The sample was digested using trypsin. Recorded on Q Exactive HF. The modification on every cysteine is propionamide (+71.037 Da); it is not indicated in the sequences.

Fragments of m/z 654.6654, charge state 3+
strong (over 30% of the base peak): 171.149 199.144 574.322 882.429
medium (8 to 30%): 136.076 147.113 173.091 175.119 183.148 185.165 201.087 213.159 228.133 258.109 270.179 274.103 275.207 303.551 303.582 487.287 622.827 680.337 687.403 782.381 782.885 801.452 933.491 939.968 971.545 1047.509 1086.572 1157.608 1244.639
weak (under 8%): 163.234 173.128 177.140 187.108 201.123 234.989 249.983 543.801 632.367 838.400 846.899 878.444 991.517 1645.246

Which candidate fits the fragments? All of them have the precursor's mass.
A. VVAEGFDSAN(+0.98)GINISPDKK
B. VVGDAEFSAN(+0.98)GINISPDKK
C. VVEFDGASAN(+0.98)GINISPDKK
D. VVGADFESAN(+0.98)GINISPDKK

A fits best.

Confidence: 0.99
Peak identities:
171.149 a2
199.144 b2
882.429 y17(2+)
574.322 y5
971.545 y9
1086.572 y10
487.287 y4
275.207 y2
782.885 y15(2+)+i
201.087 int(AE)
274.103 int(DSA)
782.381 y15(2+)
270.179 b3
680.337 y13(2+)
801.452 y7
1244.639 y12
258.109 int(AEG)
1157.608 y11
173.091 int(AE-28)
147.113 y1
228.133 int(IN)
622.827 y12(2+)
687.403 y6
201.123 int(IS)
187.108 y3-17(2+)
846.899 y16(2+)
543.801 y10(2+)
173.128 int(IS-28)
838.400 y16-17(2+)